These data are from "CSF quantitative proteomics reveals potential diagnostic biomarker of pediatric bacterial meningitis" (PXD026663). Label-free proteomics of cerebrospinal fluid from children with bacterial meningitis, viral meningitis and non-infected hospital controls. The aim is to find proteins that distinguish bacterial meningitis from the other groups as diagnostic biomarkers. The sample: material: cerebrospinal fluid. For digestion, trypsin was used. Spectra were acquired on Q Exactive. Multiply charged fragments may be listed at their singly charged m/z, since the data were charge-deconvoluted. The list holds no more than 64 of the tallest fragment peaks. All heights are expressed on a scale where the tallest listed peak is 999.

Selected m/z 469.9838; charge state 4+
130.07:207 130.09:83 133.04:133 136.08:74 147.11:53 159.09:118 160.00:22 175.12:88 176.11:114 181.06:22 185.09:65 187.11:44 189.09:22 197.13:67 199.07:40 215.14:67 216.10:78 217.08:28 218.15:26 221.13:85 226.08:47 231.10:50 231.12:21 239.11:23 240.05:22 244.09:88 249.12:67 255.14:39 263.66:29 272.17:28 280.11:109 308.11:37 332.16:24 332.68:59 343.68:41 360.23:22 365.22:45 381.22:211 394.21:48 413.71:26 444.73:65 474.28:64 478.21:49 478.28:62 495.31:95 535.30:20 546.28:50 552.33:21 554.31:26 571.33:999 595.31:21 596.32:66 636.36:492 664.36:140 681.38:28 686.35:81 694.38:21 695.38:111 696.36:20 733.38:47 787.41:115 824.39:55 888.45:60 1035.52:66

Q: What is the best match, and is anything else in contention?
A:
1. ELRPWC(cam)FTTDPNK(cam)R 0.90

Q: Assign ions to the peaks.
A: 175.12 = y1, 360.23 = y2, 474.28 = y3, 571.33 = y4, 343.68 = y5++, 787.41 = y6, 394.21 = y6++, 888.45 = y7, 444.73 = y7++, 1035.52 = y8, 554.31 = y4-NH3, 381.22 = b3-H2O, 478.28 = b4-H2O, 664.36 = b5-H2O, 332.68 = b5-H2O++, 824.39 = b6-H2O, 215.14 = a2, 189.09 = int TD-CO, 199.07 = int TD-H2O, 217.08 = int TD, 221.13 = int FT-CO, 249.12 = int FT, 280.11 = int C(cam)F-CO, 308.11 = int C(cam)F, 133.04 = imm(C(cam)), 159.09 = imm(W)

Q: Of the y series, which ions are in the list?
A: y1, y2, y3, y4, y5, y6, y7 and y8.

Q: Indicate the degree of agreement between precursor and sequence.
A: The computed m/z is 469.9835; the error is therefore +0.6 ppm.

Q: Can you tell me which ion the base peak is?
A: m/z: 571.33 | Ion: y4 | Description: the last 4 residues (PNKR), charge 1+